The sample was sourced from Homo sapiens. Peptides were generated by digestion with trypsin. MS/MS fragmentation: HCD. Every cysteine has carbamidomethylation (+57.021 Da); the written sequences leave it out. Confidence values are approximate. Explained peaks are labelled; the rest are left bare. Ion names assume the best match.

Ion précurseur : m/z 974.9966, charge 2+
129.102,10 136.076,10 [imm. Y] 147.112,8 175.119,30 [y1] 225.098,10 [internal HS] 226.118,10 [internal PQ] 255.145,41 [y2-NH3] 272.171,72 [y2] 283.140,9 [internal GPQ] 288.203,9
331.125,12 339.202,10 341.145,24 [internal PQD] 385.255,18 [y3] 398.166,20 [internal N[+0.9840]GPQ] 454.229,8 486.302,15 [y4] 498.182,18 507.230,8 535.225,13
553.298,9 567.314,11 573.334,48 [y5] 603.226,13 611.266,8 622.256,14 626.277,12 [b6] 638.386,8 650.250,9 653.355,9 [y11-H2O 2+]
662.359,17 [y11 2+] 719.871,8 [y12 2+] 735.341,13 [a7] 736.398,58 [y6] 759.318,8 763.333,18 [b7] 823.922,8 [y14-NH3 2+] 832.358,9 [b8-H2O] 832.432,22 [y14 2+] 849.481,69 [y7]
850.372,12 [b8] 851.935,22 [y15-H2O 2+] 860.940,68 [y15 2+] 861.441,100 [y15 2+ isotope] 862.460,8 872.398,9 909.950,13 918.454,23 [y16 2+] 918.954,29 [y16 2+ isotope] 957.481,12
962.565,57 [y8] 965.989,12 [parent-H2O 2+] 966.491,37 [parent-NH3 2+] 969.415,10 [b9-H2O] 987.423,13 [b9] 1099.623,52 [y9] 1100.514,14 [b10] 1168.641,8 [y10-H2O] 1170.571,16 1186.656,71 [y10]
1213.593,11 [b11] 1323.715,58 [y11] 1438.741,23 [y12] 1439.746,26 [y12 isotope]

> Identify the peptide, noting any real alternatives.
LN[+0.9840]GPQDHSHLLYSTIPR
Probability correct: 0.99